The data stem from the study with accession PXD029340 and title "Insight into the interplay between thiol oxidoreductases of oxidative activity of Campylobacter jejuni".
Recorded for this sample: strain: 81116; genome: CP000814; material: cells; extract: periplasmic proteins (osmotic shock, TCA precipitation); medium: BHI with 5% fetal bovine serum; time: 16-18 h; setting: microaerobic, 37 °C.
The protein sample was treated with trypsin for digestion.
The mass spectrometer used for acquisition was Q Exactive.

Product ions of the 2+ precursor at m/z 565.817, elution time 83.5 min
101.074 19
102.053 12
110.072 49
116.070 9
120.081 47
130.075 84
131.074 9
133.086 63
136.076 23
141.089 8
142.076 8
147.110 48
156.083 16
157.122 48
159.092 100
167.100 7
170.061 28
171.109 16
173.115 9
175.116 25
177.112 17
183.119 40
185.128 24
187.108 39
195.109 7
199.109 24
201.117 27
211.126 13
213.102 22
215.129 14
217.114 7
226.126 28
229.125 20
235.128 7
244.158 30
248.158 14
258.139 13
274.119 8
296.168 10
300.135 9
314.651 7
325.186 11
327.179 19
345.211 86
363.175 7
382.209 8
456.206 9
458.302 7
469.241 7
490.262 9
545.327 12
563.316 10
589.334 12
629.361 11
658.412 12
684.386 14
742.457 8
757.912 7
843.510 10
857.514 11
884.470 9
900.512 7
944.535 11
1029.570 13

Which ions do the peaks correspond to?
y2 = 248.158 | y3 = 345.211 | y4 = 458.302 | y5 = 545.327 | y6 = 658.412 | y8 = 857.514 | y9 = 944.535 | b2 = 274.119 | W immonium = 159.092

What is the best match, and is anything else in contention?
WSAQISIPTK
Confidence: 0.90

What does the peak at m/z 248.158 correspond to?
m/z 248.158 is assigned as y2, that is, the last 2 residues (TK), charge 1+.